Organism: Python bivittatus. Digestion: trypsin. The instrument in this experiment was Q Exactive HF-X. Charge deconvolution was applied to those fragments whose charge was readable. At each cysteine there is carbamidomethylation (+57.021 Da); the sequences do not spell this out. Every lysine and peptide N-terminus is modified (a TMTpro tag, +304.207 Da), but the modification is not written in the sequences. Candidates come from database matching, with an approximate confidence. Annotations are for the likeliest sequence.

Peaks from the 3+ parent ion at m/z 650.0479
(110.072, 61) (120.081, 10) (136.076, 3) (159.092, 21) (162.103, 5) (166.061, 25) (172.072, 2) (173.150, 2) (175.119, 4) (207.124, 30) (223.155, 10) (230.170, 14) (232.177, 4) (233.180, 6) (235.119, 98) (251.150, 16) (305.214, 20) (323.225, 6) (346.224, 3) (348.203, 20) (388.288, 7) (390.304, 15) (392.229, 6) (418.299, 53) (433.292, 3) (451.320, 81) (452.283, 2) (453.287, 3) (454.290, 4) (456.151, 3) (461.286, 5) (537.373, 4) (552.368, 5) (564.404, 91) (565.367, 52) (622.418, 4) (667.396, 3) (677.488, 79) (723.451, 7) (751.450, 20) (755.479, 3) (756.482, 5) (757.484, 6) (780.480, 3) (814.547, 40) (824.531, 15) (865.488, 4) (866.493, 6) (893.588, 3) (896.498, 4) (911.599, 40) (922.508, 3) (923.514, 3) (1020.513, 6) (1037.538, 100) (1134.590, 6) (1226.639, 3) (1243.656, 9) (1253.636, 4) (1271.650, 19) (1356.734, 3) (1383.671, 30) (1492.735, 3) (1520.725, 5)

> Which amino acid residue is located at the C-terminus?
K, that is, lysine.

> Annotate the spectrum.
451.32: y1 | 564.40: y2 | 677.49: y3 | 814.55: y4 | 911.60: y5 | 418.30: b1 | 565.37: b2 | 751.45: b3 | 865.49: b4 | 922.51: b5 | 1037.54: b6 | 1134.59: b7 | 1271.65: b8 | 1020.51: b6-NH3 | 1253.64: b8-H2O | 390.30: a1 | 537.37: a2 | 723.45: a3 | 1243.66: a8 | 172.07: internal NG | 207.12: internal PH-CO | 223.16: internal HL-CO | 235.12: internal PH | 251.15: internal HL | 348.20: internal PHL | 461.29: internal PHLI | 110.07: imm(H) | 120.08: imm(F) | 159.09: imm(W) | 305.21: intact tag | 923.51: b5 M+1

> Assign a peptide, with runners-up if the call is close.
LFWNGDPHLIK (confidence 0.99)